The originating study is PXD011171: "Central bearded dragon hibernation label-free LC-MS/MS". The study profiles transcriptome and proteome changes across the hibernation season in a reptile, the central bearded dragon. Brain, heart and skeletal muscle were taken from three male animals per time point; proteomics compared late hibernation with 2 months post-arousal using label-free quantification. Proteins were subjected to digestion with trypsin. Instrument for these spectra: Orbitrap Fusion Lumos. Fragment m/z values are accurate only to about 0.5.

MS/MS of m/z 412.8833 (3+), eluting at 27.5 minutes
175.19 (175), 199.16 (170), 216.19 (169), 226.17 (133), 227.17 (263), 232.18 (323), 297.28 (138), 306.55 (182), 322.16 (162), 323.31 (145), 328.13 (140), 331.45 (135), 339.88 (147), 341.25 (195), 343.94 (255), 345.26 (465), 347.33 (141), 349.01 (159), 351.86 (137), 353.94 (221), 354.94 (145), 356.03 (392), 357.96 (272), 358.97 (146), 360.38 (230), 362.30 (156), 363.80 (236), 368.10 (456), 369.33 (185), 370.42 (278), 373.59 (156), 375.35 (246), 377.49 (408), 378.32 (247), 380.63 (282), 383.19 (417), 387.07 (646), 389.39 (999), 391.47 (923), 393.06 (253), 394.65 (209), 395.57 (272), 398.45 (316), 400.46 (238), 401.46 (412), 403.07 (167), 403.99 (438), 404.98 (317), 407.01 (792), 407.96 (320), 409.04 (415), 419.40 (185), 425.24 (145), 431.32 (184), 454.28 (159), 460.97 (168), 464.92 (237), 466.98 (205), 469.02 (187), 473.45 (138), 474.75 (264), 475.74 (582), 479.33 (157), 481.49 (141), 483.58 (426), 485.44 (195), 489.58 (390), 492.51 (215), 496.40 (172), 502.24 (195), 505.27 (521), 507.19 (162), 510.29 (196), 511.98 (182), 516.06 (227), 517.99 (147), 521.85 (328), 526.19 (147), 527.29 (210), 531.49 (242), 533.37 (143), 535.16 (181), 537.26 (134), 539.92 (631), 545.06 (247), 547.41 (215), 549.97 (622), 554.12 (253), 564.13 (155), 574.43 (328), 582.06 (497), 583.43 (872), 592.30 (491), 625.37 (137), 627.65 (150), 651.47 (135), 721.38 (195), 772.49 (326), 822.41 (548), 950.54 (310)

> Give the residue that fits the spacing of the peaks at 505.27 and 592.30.
That is a gap of 87.03, so it matches serine (S) (residue mass 87.03).

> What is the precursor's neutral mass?
1235.628 Da, where the mass equals 3 times (m/z − 1.00728).

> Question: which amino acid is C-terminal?
Arginine, i.e. R.

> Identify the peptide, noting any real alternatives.
1. ASKKTESC[Carbamidomethyl]LGR	99%

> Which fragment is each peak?
175.19 y_1, 232.18 y_2, 345.26 y_3, 389.39 y_10^3, 407.01 parent-18^3, 475.74 y_8^2, 505.27 y_4, 539.92 y_9^2, 583.43 y_10^2, 592.30 y_5, 721.38 y_6, 822.41 y_7, 950.54 y_8

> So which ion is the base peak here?
mz=389.39; ion=y_10^3; description=the last 10 residues (SKKTESCLGR), charge 3+

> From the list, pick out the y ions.
y1, y2, y3, y4, y5, y6, y7, y8, y9 and y10.

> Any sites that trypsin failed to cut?
Number missed: 2, directly after K3 and K4.

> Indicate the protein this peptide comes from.
Phosphatidylinositide phosphatase SAC2 isoform X1 (INPP5F, A0ABM5G1P3), residues 1080 to 1090.